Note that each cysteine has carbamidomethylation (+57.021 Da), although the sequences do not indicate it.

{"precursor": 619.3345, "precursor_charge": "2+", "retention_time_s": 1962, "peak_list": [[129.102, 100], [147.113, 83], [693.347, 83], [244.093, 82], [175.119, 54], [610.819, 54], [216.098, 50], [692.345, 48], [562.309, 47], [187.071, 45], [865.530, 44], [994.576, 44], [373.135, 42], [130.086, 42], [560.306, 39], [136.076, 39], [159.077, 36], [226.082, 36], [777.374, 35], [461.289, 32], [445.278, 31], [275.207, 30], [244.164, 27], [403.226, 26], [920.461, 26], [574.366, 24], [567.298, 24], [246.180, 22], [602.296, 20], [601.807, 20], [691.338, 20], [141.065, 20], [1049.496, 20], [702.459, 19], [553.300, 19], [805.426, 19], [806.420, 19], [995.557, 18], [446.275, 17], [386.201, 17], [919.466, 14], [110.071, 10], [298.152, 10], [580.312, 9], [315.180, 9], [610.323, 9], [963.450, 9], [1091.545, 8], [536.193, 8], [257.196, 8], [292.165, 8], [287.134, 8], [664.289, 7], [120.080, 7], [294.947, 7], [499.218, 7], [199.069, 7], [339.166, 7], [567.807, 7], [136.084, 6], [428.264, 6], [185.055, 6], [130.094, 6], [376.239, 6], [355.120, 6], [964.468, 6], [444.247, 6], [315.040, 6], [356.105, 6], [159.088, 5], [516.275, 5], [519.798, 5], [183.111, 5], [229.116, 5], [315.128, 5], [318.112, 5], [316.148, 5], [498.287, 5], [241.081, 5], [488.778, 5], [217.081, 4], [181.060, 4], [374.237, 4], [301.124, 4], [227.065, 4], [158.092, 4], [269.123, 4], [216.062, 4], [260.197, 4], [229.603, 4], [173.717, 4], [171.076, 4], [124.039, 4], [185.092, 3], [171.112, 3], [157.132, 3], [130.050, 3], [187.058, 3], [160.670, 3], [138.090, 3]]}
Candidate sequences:
#1 NEEYKIWKK: 0.99
Elemental formula: C58H88N14O16
Monoisotopic mass: 1236.6503 Da
Error: +3.4 ppm
Explained intensity: 50%
Order taken from the database: none
Ions assigned:
* 129.10 = y1-H2O
* 130.09 = y1-NH3
* 136.08 = immonium Y
* 147.11 = y1
* 216.10 = a2
* 226.08 = b2-H2O
* 227.07 = b2-NH3
* 244.09 = b2
* 257.20 = y2-H2O
* 275.21 = y2
* 292.17 = internal YK
* 315.18 = internal WK
* 355.12 = b3-H2O
* 356.11 = b3-NH3
* 373.14 = b3
* 428.26 = internal KIW
* 461.29 = y3
* 488.78 = y7-H2O^2
* 536.19 = b4
* 553.30 = y8-H2O^2
* 562.31 = y8^2
* 574.37 = y4
* 610.32 = precursor-H2O^2
* 610.82 = precursor-NH3^2
* 664.29 = b5
* 702.46 = y5
* 777.37 = b6
* 865.53 = y6
* 963.45 = b7
* 994.58 = y7
* 1091.55 = b8

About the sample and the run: The sample comes from Homo sapiens. These are HCD spectra.